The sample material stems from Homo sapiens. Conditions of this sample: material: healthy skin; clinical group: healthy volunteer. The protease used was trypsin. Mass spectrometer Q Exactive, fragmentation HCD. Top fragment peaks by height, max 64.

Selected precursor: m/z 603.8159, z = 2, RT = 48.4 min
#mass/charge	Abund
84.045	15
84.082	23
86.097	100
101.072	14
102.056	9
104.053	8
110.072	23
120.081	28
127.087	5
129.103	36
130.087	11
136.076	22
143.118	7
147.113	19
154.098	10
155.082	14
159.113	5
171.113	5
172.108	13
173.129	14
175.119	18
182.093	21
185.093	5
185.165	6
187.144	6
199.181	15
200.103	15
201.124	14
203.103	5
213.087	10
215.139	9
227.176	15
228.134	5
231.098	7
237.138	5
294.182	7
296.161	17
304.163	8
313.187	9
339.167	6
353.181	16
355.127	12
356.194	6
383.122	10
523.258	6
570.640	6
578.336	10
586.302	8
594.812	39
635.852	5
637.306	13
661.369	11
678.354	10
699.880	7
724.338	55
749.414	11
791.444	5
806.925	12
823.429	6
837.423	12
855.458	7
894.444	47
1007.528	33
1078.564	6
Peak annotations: Imm-Q-17 = 84.045, Imm-L/I = 86.097, a1 = 101.072, Imm-F = 120.081, internal-LG-28 = 143.118, internal-LG = 171.113, a2 = 172.108, internal-LS-28 = 173.129, y1 = 175.119, b2-18 = 182.093, b2 = 200.103, internal-LS = 201.124, b3-17 = 296.161, b3 = 313.187, b4-17 = 353.181, y4 = 523.258, p-18^2 = 594.812, y5 = 637.306, y6 = 724.338, y7 = 837.423, y8 = 894.444, y9 = 1007.528, y10 = 1078.564
Possible peptides:
1. QALGLSNFNSR (prob. 0.99)
Modifications: none | Formula: C51H83N17O17 | Precursor error: +1.6 ppm | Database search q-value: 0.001 | Source protein: Aldo-keto reductase family 1 member A1 (AKR1A1, P14550) | Taxon: Homo sapiens | Precursor neutral mass: 1205.617 Da | Peptide ends: one end was not made by the enzyme